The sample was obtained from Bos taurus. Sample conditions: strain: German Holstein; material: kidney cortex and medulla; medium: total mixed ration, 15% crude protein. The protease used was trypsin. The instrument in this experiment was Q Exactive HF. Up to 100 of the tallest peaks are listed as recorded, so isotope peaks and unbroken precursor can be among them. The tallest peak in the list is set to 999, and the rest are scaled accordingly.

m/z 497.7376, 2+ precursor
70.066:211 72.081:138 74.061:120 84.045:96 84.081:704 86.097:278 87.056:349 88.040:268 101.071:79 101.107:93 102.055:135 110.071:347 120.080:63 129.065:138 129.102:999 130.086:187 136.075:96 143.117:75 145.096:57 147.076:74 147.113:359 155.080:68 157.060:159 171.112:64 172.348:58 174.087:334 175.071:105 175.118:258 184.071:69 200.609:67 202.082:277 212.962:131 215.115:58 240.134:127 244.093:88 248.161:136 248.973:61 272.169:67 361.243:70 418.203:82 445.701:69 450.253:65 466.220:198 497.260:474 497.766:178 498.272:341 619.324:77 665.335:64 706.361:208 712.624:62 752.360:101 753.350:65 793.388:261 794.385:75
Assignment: NSSSEELTK
Reliability: 0.99
Next best: -
Formula: C39H67N11O19
Backbone bonds with an ion: 6 of 8
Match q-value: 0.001
Organism: Bos taurus
Observed mass: 993.461 Da
Order not shown by the fragments: N1-S2
Fragment annotation: 147.113 y(1), 248.161 y(2), 361.243 y(3), 619.324 y(5), 706.361 y(6), 793.388 y(7), 202.082 b(2), 129.102 y(1)-H2O, 130.086 y(1)-NH3, 184.071 b(2)-H2O, 87.056 a(1), 174.087 a(2), 74.061 imm T, 84.045 imm E-H2O, 84.081 imm K-NH3, 86.097 imm L/I, 101.107 imm K, 102.055 imm E, 794.385 y(7) M+1